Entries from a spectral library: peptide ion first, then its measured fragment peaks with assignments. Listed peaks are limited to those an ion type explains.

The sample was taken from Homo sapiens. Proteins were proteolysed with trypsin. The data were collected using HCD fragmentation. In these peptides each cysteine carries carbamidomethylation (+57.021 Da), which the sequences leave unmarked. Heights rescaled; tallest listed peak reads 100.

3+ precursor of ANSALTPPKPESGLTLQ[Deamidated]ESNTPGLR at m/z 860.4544
175.120;20% "y1"
186.088;19% "b2"
187.145;16% "int(LT-CO)"
215.140;14% "int(LT)"
226.156;15% "int(PK)"
255.110;18% "b3-H2O"
273.121;20% "b3"
323.209;27% "int(PPK)"
326.148;20% "b4-H2O"
327.131;10% "b4-NH3"
344.159;17% "b4"
442.279;59% "y4"
457.242;10% "b5"
540.281;19% "b6-H2O"
541.263;10% "b6-NH3"
543.329;14% "y5"
558.291;16% "b6"
657.372;21% "y6"
723.886;8% "b15-H2O 2+"
744.405;49% "y7"
873.448;63% "y8"
984.480;9% "y9-H2O"
1002.490;71% "y9"
1003.027;26% "y19-NH3 2+"
1011.534;100% "y19 2+"
1053.053;9% "y20-H2O 2+"
1062.057;21% "y20 2+"
1115.575;28% "y10"
1216.624;19% "y11"
1250.656;12% "b13"
1363.729;12% "b14"
1699.853;14% "y16"
Confidence in the match: 0.99

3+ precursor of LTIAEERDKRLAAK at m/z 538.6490
102.055;12% "E immonium"
129.102;49% "y1-H2O"
130.085;10% "y1-NH3"
147.112;14% "y1"
187.143;52% "a2"
197.127;9% "b2-H2O"
201.123;10% "y2-NH3"
215.138;28% "b2"
343.736;22% "y6 2+"
479.298;8% "y8 2+"
543.821;17% "y9 2+"
608.339;9% "y10 2+"
635.353;13% "y11-NH3 2+"
643.858;35% "y11 2+"
686.465;16% "y6"
691.397;11% "y12-H2O 2+"
691.891;11% "y12-NH3 2+"
700.402;100% "y12 2+"
741.913;8% "y13-H2O 2+"
742.422;14% "y13-H2O 2+ isotope"
750.925;79% "y13 2+"
928.474;12% "b8"
Confidence in the match: 0.99

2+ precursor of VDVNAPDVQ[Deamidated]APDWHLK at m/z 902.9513
129.103;7% "y1-H2O"
130.087;5% "y1-NH3"
147.114;9% "y1"
158.093;5% "int(NA-CO)"
186.088;11% "int(NA)"
187.109;6% "a2"
213.088;7% "int(PD)"
214.120;13% "int(VN)"
215.104;18% "b2"
260.198;5% "y2"
285.157;13% "int(VNA)"
300.157;5% "int(VQ[Deamidated]A)"
312.157;7% "int(PDV)"
314.173;9% "b3"
329.147;15% "int(DVN)"
383.194;5% "int(APDV)"
397.258;8% "y3"
400.185;33% "int(DVNA)"
411.190;4% "b4-NH3"
428.216;12% "b4"
441.200;6% "int(PDVQ[Deamidated])"
471.259;7% "a5"
482.227;4% "b5-NH3"
499.254;23% "b5"
512.238;8% "int(PDVQ[Deamidated]A)"
583.339;15% "y4"
653.828;16% "y11 2+"
689.351;5% "y12 2+"
795.419;30% "y6"
866.458;20% "y7"
977.499;8% "y8-H2O"
995.500;17% "y8"
1094.569;13% "y9"
1209.599;8% "y10"
1288.642;5% "y11-H2O"
1306.650;100% "y11"
1377.686;12% "y12"
1491.732;6% "y13"
Confidence in the match: 0.99

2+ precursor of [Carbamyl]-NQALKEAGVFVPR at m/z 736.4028
120.081;5% "F immonium"
158.056;6% "b1"
172.108;3% "int(QA-CO)"
175.119;8% "y1"
200.102;8% "int(QA)"
242.186;4% "int(LK)"
255.145;13% "y2-NH3"
258.118;4% "a2"
269.088;18% "b2-NH3"
272.171;32% "y2"
286.114;73% "b2"
313.188;3% "int(QAL)"
339.141;3% "b3-H2O"
340.124;22% "b3-NH3"
357.151;61% "b3"
357.175;3% "int(EAGV)"
371.240;7% "y3"
453.208;4% "b4-NH3"
470.234;4% "b4"
501.789;14% "y9 2+"
518.307;15% "y4"
593.851;4% "y11 2+"
617.375;6% "y5"
648.874;6% "y12-H2O 2+"
649.369;7% "y12-NH3 2+"
657.880;3% "y12 2+"
674.397;29% "y6"
709.365;2% "b6-H2O"
727.365;5% "b6"
727.891;9% "precursor-NH3 2+"
745.434;61% "y7"
856.465;8% "y8-H2O"
874.476;100% "y8"
985.547;3% "y9-NH3"
1002.571;93% "y9"
1115.656;53% "y10"
1186.692;34% "y11"
Confidence in the match: 0.99